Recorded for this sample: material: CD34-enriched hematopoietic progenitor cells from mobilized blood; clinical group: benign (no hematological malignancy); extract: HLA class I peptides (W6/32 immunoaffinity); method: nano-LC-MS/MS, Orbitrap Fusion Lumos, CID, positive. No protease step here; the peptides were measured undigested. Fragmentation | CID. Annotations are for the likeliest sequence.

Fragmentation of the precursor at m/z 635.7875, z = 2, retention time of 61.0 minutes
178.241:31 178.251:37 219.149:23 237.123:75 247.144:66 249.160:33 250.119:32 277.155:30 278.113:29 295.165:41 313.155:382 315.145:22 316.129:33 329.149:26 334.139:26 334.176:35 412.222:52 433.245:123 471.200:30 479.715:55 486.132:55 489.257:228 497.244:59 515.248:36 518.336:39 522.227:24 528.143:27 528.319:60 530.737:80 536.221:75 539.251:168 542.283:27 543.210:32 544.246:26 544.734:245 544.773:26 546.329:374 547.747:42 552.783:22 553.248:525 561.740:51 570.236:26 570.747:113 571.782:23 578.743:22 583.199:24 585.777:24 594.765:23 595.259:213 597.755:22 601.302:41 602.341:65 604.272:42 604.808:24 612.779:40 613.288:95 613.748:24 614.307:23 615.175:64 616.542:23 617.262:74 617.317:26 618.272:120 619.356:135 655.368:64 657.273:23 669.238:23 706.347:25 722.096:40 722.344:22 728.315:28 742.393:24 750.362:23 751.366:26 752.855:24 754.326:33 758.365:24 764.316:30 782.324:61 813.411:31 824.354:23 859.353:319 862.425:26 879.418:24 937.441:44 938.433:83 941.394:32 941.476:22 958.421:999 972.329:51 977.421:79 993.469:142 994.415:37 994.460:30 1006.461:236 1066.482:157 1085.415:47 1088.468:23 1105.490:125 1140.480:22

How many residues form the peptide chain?
10 residues long.

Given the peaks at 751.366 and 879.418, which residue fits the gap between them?
Here the gap is 128.052, a match for glutamine (Q) with its residue mass of 128.059.

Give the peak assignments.
- 219.149: int(VF-CO)
- 247.144: int(VF)
- 250.119: a2+
- 278.113: b2+
- 313.155: y2+
- 412.222: y3+
- 471.200: b8-NH3++
- 479.715: b8++
- 544.246: b9-H2O++
- 544.734: b9-NH3++
- 553.248: b9++
- 614.307: y5+
- 657.273: b5+
- 728.315: b6+
- 751.366: y6+
- 859.353: b7+
- 879.418: y7+
- 941.394: b8-NH3+
- 958.421: b8+
- 993.469: y8+
- 1088.468: b9-NH3+
- 1105.490: b9+

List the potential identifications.
- NYNQHAMVFF	99%

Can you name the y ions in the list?
y2, y3, y5, y6, y7 and y8.

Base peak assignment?
Ion: b8+. m/z: 958.421. Corresponds to the first 8 residues (NYNQHAMV), charge 1+.

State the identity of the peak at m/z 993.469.
For m/z 993.469, the assignment is y8+: the last 8 residues (NQHAMVFF), charge 1+.